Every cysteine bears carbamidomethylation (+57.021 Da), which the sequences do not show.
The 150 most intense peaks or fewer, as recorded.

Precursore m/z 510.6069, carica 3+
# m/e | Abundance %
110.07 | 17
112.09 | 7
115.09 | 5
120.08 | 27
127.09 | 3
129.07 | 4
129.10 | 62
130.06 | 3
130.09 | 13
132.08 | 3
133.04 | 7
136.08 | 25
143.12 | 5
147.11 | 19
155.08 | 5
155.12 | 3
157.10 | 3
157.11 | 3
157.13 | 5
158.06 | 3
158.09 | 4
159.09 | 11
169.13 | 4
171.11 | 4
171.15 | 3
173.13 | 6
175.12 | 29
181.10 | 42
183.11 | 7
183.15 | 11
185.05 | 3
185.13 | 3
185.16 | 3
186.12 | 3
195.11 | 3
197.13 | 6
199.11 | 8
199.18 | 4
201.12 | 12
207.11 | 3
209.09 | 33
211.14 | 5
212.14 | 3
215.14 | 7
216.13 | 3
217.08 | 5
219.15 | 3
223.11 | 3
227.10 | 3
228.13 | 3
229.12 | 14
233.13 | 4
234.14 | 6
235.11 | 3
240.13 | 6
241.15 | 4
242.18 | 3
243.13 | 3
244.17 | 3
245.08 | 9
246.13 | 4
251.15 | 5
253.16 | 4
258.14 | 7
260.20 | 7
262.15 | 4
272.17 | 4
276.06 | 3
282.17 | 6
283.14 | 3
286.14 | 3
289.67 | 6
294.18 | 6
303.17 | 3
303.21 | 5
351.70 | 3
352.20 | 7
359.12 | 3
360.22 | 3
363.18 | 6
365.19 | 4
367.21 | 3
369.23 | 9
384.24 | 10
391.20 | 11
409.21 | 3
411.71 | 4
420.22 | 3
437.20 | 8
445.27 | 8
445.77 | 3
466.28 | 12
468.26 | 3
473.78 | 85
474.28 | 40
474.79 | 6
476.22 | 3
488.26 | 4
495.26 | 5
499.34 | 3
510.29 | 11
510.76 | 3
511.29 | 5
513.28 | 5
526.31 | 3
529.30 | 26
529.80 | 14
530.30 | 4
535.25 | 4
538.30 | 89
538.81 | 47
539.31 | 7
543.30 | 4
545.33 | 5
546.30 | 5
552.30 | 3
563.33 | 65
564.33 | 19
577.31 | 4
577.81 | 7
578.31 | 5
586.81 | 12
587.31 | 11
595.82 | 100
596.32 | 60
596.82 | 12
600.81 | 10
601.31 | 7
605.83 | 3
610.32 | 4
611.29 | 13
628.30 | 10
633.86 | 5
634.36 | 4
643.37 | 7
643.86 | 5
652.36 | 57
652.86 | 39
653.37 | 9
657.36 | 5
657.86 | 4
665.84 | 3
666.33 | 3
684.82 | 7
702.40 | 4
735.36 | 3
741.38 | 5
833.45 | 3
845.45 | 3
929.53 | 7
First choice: EPLDEGGLRPPPPR
Conf.: firm
Mods: none
Elemental formula: C67H108N20O21
Theoretical neutral mass: 1528.7998 Da
Precursor error: -0.6 ppm
Intensity explained: 60%
Bond coverage: 11 of 13
Order taken from the database: E1-P2, G7-L8
Explained peaks: 112.09 = Imm-R-NH3; 143.12 = GL-CO internal; 157.11 = y1-H2O+; 158.09 = y1-NH3+; 171.11 = GL internal; 175.12 = y1+; 183.15 = PL-CO internal; 195.11 = PP internal; 199.11 = a2+; 201.12 = LD-CO internal; 209.09 = b2-H2O+; 211.14 = PL internal; 217.08 = DE-CO internal; 227.10 = b2+; 228.13 = GGL internal; 229.12 = LD internal; 245.08 = DE internal; 272.17 = y2+; 282.17 = y5++; 351.70 = y6-NH3++; 352.20 = y3-NH3+; 360.22 = y6++; 369.23 = y3+; 384.24 = GGLR internal; 437.20 = b4-H2O+; 445.27 = y8++; 445.77 = y8++ 13C; 466.28 = y4+; 473.78 = y9++; 474.28 = y9++ 13C; 474.79 = y9++ 13C2; 529.30 = y10-H2O++; 529.80 = y10-H2O++ 13C; 530.30 = y10-H2O++ 13C2; 538.30 = y10++; 538.81 = y10++ 13C; 539.31 = y10++ 13C2; 546.30 = y5-NH3+; 563.33 = y5+; 564.33 = y5+ 13C; 586.81 = y11-H2O++; 587.31 = y11-NH3++; 595.82 = y11++; 596.32 = y11++ 13C; 596.82 = y11++ 13C2; 652.36 = y12++; 652.86 = y12++ 13C; 653.37 = y12++ 13C2; 702.40 = y6-NH3+; 929.53 = y9-NH3+

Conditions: Conditions of this sample: run type: standard. Precursor fragmentation: HCD. The peptides are synthetic standards.